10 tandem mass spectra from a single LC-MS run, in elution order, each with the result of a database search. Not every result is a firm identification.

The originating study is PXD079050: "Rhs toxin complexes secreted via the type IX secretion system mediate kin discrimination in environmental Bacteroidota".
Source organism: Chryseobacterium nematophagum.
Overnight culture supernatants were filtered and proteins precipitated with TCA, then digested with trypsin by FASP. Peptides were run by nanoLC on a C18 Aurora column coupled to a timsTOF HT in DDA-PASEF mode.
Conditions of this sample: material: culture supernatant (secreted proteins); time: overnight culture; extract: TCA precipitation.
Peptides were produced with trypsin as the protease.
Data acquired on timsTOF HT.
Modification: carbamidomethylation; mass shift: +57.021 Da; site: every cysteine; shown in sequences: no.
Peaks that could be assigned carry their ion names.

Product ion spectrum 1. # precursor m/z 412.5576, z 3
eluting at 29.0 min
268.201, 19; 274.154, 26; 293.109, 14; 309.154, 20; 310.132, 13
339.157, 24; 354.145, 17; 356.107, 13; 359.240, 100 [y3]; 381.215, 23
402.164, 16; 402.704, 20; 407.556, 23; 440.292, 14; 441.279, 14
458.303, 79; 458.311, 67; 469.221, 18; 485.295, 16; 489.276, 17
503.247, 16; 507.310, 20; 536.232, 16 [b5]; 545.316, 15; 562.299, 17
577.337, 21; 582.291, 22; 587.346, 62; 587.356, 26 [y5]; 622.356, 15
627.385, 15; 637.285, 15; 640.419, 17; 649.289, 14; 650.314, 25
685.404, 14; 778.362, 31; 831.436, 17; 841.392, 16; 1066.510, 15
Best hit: EAFTSILDAIR
Assignment confidence: 80%
Runners-up: n/a

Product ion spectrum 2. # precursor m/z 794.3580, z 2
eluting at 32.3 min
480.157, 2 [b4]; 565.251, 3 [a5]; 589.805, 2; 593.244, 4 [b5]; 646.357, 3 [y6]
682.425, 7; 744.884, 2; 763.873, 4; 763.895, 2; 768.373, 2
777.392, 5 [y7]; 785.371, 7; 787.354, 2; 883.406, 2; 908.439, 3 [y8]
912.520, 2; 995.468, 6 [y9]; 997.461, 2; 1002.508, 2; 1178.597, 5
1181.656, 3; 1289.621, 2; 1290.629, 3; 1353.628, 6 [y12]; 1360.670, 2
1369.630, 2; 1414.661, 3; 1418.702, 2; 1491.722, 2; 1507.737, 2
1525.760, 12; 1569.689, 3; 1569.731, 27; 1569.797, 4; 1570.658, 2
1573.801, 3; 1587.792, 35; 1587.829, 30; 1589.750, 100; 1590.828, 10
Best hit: M[+15.9949]SMNISMMGNTVQK
Assignment confidence: 50%
Runners-up: MSM[+15.9949]NISMMGNTVQK - 35%

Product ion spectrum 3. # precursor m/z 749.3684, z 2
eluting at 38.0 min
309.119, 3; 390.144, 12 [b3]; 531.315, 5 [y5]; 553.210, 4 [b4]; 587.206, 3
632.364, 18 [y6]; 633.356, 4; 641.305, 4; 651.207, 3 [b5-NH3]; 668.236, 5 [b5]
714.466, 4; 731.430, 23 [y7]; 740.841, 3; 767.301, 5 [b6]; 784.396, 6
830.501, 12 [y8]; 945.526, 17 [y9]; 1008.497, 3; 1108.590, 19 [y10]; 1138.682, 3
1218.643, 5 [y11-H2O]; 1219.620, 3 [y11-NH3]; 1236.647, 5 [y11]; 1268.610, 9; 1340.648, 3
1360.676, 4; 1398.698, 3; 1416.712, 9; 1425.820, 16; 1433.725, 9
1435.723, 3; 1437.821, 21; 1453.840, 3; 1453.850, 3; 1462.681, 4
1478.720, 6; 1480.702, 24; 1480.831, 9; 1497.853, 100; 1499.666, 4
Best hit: M[+15.9949]NQYDVVTGDLVK
Assignment confidence: 99%
Runners-up: n/a
Chemical formula: C64H104N16O23S; Calculated monoisotopic mass: 1496.7181 Da

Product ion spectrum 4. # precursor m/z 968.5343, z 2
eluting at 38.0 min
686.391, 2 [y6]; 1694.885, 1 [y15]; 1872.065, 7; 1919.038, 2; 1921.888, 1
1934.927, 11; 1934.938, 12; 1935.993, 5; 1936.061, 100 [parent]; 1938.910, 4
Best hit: LKGSFIM[+15.9949]SLEKPETIAR
Assignment confidence: 60%
Runners-up: n/a

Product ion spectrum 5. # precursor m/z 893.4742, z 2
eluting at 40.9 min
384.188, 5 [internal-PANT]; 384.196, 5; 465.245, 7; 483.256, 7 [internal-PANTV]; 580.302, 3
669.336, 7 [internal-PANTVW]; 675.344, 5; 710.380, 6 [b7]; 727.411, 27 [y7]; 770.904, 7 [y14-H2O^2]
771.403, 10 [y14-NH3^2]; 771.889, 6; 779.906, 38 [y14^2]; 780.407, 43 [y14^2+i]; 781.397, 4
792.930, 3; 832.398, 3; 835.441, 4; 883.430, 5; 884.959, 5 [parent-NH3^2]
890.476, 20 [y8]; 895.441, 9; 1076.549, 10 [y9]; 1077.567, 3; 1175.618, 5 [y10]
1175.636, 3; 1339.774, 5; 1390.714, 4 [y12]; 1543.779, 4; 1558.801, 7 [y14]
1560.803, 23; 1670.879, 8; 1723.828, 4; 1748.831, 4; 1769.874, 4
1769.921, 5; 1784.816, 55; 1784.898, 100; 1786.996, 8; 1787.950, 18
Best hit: NIPANTVWYGNPAIQK
Assignment confidence: 90%
Runners-up: n/a
Chemical formula: C82H124N22O23; Calculated monoisotopic mass: 1784.9210 Da

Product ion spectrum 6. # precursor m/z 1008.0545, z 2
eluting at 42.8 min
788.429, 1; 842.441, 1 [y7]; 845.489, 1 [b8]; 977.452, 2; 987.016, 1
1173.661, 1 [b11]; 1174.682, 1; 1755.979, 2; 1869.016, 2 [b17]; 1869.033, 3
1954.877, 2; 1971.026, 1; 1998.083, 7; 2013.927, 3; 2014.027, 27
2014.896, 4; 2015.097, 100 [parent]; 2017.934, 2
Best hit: KQGIGFITTNIPNELKNQ
Assignment confidence: 60%
Runners-up: n/a

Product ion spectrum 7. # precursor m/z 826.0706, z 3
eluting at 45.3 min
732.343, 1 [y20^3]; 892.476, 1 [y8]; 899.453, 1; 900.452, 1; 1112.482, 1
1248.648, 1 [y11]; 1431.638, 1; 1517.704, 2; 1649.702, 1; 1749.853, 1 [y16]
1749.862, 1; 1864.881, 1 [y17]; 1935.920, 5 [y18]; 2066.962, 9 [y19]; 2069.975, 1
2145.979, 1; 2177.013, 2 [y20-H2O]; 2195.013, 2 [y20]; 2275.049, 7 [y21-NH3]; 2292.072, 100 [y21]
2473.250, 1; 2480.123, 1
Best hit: AIPQMADSDEVAENIDKSLSNTK
Assignment confidence: 90%
Runners-up: n/a
Chemical formula: C102H170N28O41S; Calculated monoisotopic mass: 2475.1799 Da

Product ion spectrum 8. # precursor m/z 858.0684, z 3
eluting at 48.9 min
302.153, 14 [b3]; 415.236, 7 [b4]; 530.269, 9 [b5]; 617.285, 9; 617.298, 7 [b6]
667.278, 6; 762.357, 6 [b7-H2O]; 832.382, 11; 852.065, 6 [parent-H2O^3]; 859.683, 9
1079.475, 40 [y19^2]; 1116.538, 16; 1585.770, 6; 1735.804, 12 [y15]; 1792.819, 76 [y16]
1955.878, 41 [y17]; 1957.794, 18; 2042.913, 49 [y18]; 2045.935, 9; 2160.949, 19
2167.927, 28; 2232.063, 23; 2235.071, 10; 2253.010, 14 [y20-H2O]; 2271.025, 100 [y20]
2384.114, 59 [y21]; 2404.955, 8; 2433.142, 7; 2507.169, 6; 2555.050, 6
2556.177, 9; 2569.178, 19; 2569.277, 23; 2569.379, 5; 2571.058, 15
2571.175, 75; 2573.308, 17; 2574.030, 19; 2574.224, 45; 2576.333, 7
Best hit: GMIIDSYGADSNYSGEKFDSFLR
Assignment confidence: 90%
Runners-up: n/a
Chemical formula: C113H166N28O39S; Calculated monoisotopic mass: 2571.1588 Da

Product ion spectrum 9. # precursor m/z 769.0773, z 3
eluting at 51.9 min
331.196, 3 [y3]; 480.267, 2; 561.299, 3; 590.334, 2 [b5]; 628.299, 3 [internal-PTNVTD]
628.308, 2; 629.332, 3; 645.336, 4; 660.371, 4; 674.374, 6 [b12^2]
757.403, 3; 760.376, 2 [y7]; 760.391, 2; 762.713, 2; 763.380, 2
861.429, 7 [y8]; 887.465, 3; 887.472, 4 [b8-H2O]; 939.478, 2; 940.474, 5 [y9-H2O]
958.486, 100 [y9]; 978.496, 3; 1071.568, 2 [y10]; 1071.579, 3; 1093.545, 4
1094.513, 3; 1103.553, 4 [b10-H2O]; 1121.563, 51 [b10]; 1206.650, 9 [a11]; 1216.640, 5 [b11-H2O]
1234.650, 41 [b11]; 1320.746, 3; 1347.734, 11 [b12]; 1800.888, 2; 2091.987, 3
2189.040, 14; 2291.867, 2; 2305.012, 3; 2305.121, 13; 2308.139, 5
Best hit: FSLNKPFATDLIPTNVTDPSK
Assignment confidence: 90%
Runners-up: n/a
Chemical formula: C105H165N25O33; Calculated monoisotopic mass: 2304.2002 Da

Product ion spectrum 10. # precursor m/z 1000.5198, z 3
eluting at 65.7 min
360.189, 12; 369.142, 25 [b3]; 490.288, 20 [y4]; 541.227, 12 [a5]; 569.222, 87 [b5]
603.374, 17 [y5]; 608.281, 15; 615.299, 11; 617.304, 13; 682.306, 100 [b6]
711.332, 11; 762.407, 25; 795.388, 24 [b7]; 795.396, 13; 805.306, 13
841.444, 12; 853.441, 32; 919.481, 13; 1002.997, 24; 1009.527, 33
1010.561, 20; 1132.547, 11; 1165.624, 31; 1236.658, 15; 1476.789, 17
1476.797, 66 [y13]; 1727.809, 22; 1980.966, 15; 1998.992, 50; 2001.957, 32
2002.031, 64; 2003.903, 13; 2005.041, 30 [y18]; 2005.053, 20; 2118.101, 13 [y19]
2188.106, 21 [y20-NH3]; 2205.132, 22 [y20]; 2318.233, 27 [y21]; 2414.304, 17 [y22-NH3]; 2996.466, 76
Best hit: [-17.0265]-QQEAEIISIANNTQPATFENTIITLEK
Assignment confidence: 90%
Runners-up: n/a
Chemical formula: C131H211N33O47; Calculated monoisotopic mass: 2998.5135 Da
Probable second peptide in the scan: LLVSEGYAGVGVYNLSTGAK (2+, m/z 999.53): b7 (762.407), y8 (853.441), y10 (1009.527), y12 (1165.624), y13 (1236.658)